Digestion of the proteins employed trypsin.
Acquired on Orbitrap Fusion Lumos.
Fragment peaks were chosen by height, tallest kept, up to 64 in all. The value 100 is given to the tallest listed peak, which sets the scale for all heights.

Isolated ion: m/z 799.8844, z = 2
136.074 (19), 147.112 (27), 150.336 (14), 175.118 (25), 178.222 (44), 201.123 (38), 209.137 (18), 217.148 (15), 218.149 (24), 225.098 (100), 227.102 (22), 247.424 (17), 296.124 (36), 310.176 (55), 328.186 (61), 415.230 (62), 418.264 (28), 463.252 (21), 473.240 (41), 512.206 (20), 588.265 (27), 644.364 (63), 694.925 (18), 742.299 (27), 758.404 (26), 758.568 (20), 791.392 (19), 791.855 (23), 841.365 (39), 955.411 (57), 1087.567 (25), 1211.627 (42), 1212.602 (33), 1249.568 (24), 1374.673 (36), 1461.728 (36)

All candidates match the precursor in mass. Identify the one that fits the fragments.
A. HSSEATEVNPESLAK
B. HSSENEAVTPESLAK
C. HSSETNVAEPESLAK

Choice A, HSSEATEVNPESLAK. Ion types: b and y; matched: 13 for A, 8 for B and 8 for C.

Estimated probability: 99%
Assignments: y1 (147.112); y2 (218.149); y4 (418.264); y6 (644.364); y7 (758.404); y10 (1087.567); y13 (1374.673); y14 (1461.728); b2 (225.098); b5 (512.206); b7 (742.299); b8 (841.365); b9 (955.411); y2-NH3 (201.123); PE internal (227.102)